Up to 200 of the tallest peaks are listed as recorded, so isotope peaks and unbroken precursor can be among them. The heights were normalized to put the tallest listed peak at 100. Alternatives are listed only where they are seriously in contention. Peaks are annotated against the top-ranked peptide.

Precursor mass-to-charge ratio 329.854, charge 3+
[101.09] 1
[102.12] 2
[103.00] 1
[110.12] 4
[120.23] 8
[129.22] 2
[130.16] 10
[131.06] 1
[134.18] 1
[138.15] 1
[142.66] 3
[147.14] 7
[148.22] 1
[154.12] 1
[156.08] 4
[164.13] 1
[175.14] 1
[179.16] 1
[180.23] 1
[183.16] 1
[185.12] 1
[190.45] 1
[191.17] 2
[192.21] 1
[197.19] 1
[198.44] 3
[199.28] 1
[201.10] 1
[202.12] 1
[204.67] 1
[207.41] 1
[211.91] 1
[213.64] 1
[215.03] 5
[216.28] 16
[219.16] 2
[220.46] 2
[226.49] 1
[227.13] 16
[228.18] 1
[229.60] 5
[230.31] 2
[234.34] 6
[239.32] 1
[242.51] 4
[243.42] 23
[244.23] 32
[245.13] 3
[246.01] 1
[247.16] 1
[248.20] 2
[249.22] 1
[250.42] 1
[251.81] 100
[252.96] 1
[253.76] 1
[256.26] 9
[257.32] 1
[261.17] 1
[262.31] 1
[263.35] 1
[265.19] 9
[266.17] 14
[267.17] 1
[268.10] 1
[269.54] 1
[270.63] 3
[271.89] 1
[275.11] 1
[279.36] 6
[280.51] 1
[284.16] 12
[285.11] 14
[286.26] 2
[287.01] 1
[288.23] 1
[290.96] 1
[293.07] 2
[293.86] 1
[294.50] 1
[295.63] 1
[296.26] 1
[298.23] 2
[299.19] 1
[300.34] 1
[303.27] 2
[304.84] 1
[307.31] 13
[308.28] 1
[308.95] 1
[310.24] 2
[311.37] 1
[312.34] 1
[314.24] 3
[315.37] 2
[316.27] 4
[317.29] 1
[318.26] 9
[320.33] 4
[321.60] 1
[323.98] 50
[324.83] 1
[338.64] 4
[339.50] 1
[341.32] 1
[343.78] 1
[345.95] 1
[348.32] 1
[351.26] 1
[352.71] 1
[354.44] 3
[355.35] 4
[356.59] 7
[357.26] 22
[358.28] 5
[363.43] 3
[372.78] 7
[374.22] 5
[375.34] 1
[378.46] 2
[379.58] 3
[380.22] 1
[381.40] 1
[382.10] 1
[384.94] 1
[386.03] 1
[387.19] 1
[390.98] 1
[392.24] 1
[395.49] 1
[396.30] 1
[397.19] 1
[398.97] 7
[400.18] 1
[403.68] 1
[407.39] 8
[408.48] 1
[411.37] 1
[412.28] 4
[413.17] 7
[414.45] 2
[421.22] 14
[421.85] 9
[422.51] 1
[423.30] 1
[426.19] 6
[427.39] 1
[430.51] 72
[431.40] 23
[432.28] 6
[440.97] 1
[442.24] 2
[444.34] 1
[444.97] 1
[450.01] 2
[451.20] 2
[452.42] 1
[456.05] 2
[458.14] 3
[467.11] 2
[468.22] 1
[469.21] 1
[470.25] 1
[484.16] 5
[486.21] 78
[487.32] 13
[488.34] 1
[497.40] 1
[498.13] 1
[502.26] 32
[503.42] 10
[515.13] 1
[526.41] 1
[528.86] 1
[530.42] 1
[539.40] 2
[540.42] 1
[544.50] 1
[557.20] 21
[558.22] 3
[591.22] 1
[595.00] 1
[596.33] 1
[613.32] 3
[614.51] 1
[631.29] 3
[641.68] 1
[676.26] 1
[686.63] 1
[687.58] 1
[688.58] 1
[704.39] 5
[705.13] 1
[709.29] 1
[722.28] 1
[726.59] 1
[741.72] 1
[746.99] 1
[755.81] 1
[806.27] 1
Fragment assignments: y1 +K = 147.14, y2 +H = 284.16, y4 +AF = 502.26, y4++ = 251.81, y5 +E = 631.29, y5++ = 316.27, y6++ +L = 372.78, b2 +SR = 244.23, b3 +L = 357.26, b4 +E = 486.21, b5 +A = 557.20, b6 +F = 704.39, b7++ +H = 421.22, y1-NH3 = 130.16, y2-H2O = 266.17, y5-H2O++ = 307.31, b2-NH3 = 227.13, y3++ or a2 = 216.28, parent-H2O+++ = 323.98, H immonium = 110.12, b3 M+1 = 358.28, b4 M+1 = 487.32, y4 M+1 = 503.42, b5 M+1 = 558.22
Top hit: SRLEAFHK
Match probability: 0.99
PTMs: none
Chemical formula: C44H70N14O12
Intensity explained: 53%
Backbone bonds with an ion: 6 of 7
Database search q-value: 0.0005
Protein: Adenylate kinase 4 (ADK-B, Q08480)
Neutral mass: 986.540 Da
Residues the ladder does not order: S1-R2

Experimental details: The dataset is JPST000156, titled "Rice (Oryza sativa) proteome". The sample is from Oryza sativa. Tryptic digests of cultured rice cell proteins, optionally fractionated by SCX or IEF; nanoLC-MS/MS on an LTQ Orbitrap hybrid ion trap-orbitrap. Sample details: material: undifferentiated cultured cells; extract: tryptic digest; fraction: IEF fraction 5. Enzyme used for proteolysis: trypsin. The instrument in this experiment was LTQ Orbitrap. Fragment m/z values are accurate only to about 0.5.